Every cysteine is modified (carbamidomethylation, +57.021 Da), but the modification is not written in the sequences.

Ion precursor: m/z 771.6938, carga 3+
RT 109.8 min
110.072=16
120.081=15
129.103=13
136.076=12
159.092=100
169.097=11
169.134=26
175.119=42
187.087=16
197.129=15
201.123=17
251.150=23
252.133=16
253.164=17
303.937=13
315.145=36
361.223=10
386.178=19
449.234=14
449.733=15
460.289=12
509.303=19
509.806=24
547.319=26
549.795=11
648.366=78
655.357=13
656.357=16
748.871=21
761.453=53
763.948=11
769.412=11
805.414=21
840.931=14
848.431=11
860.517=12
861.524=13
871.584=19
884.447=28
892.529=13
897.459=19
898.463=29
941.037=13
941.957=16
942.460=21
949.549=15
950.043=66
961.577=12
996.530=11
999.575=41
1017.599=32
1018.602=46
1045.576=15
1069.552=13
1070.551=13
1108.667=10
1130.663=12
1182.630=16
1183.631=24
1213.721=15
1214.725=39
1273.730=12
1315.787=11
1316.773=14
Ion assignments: imm F 120.081 | imm W 159.092 | y1 175.119 | y12(2+) 748.871 | y13(2+) 805.414 | y14(2+) 840.931 | y15(2+) 884.447 | y16(2+) 941.957 | y16(2+) isotope 942.460
Peptide matches:
1. EDWDSALCFFSDVREPLAR	0.90
PTMs: only the fixed ones; Elemental formula: C102H149N27O33S; Error: +2.8 ppm; Matched intensity: 20%; Bonds covered: 6 of 18; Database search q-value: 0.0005; From protein: NADPH oxidase activator 1 (Noxa1, Q8CJ00); Order taken from the database: E1-W3, C8-A18

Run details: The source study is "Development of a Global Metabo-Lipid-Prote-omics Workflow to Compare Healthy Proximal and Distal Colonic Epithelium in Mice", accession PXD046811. The sample under study is from Mus musculus. Recorded for this sample: genotype: wild type; health: healthy. The enzyme used for digestion was trypsin. Fragmentation was carried out by HCD, with Q Exactive HF-X as the instrument.